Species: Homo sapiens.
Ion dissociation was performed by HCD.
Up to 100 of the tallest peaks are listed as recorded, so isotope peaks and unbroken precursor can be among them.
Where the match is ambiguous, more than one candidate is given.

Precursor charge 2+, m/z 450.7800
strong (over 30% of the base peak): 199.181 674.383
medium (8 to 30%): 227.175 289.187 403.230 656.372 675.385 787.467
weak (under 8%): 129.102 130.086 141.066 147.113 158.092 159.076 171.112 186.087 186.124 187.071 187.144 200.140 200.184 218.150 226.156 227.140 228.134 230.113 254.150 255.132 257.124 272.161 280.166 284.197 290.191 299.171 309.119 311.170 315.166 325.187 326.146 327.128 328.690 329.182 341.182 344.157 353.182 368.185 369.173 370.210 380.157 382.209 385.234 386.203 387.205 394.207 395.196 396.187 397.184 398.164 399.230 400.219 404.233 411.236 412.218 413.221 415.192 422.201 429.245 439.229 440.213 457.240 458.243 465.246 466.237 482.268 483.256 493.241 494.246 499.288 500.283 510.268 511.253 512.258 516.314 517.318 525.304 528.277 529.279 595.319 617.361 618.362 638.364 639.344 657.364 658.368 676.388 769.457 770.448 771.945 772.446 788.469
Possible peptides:
  LIGTLNAAK	0.99
PTMs: none
Calculated mass: 899.5440 Da
Share of listed intensity explained: 74%
Protein match: Triosephosphate isomerase (TPI1, P60174)
Peak identities: 147.113 -> y1+; 218.150 -> y2+; 289.187 -> y3+; 403.230 -> y4+; 516.314 -> y5+; 617.361 -> y6+; 674.383 -> y7+; 787.467 -> y8+; 227.175 -> b2+; 284.197 -> b3+; 129.102 -> y1-H2O+; 130.086 -> y1-NH3+; 200.140 -> y2-H2O+; 272.161 -> y3-NH3+; 386.203 -> y4-NH3+; 499.288 -> y5-NH3+; 656.372 -> y7-H2O+; 328.690 -> y7-H2O++; 329.182 -> y7-NH3++; 769.457 -> y8-H2O+; 770.448 -> y8-NH3+; 385.234 -> y8-H2O++; 199.181 -> a2+; 141.066 -> GT-H2O internal; 158.092 -> NA-CO internal; 159.076 -> GT internal; 171.112 -> IG internal; 186.087 -> NA internal; 228.134 -> LN internal; 257.124 -> NAA internal; 299.171 -> LNA internal; 370.210 -> LNAA internal; 400.219 -> TLNA internal; 200.184 -> a2+ M+1; 290.191 -> y3+ M+1; 387.205 -> y4-NH3+ M+1; 404.233 -> y4+ M+1; 517.318 -> y5+ M+1; 618.362 -> y6+ M+1; 675.385 -> y7+ M+1; 676.388 -> y7+ M+2; 788.469 -> y8+ M+1